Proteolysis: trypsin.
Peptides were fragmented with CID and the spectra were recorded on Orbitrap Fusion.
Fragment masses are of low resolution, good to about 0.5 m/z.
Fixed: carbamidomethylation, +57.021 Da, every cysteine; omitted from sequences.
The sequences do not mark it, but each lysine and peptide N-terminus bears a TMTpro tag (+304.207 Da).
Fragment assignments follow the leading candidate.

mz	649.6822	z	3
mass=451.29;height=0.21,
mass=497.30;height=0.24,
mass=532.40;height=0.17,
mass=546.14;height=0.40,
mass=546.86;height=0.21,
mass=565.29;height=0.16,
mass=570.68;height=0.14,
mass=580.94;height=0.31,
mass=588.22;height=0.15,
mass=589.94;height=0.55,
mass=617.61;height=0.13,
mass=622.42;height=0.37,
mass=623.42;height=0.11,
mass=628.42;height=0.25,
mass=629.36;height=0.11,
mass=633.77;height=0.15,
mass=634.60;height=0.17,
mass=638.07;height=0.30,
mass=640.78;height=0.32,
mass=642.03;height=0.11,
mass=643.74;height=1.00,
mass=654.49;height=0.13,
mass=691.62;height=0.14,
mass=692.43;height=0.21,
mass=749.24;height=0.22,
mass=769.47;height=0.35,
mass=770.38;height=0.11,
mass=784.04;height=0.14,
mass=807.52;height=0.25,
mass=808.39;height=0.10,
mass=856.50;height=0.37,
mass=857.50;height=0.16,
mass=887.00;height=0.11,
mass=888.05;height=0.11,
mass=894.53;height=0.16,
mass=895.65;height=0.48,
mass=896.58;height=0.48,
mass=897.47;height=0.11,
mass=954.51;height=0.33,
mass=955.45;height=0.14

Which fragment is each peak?
451.29	y1 +K
565.29	y2 +N
622.42	y3 +G
769.47	y4 +F
856.50	y5 +S
497.30	y6++ +H
807.52	b5
954.51	b6 +F
546.14	b7++ +H
589.94	b8++ +S
580.94	b8-H2O++
654.49	b9-H2O++
643.74	precursor-H2O+++
623.42	y3 M+1
770.38	y4 M+1
808.39	b5 M+1
857.50	y5 M+1
955.45	b6 M+1

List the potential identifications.
#1 SGNIMFHSFGNK (confidence 99%)

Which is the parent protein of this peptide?
Acetyl-CoA carboxylase 2 (ACACB, O00763), residues 1672 to 1683.

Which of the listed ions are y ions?
y1, y2, y3, y4, y5 and y6.

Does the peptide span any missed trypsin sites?
None present.

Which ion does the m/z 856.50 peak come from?
The identity of the m/z 856.50 peak is y5: the last 5 residues (SFGNK), charge 1+.